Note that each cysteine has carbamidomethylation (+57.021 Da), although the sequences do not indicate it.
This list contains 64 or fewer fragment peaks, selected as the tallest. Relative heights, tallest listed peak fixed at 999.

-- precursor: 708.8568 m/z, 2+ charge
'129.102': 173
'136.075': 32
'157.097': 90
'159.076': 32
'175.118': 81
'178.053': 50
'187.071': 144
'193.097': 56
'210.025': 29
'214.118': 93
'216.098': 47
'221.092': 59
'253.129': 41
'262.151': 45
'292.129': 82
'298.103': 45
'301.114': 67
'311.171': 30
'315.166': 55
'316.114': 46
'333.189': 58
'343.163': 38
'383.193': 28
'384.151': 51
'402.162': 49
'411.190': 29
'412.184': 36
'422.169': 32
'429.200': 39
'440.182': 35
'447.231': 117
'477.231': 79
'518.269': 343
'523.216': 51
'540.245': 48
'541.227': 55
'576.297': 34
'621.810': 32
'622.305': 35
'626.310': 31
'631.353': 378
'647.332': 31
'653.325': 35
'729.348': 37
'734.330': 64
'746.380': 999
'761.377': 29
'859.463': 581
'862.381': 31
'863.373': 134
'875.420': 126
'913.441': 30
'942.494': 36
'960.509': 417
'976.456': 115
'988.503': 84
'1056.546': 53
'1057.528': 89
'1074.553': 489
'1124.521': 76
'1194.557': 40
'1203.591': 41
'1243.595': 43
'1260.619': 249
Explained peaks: 129.102 (y1-H2O); 298.103 (b3-H2O); 315.166 (y6-H2O++); 316.114 (b3); 411.190 (b4-H2O); 429.200 (b4); 477.231 (y4); 576.297 (y5); 647.332 (y6); 761.377 (y7); 875.420 (y8); 988.503 (y9); 1124.521 (b11-NH3)
Interpretation: EADLLNNAVSNEK
ID confidence: good
Molecular formula: C58H97N17O24
Theoretical neutral mass: 1415.6892 Da
Mass error: +6.9 ppm
Bonds covered: 7 of 12
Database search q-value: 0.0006
Source protein: RE1-silencing transcription factor (Rest, Q8VIG1)
Residues the ladder does not order: E1-D3, S10-K13

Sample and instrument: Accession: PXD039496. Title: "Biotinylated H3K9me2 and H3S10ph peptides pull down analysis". The sample derives from Mus musculus. Experimental condition: strain: EGFP-SSC cell line; material: spermatogonial stem cell lysate; treatment: H3K9me2 peptide bait; time: 48 h differentiation co-culture; extract: biotin-streptavidin peptide pull-down, on-bead digest. enzyme=trypsin. Analysis was carried out on Orbitrap Fusion Lumos. The software merged each recognised isotope cluster into one peak at charge 1.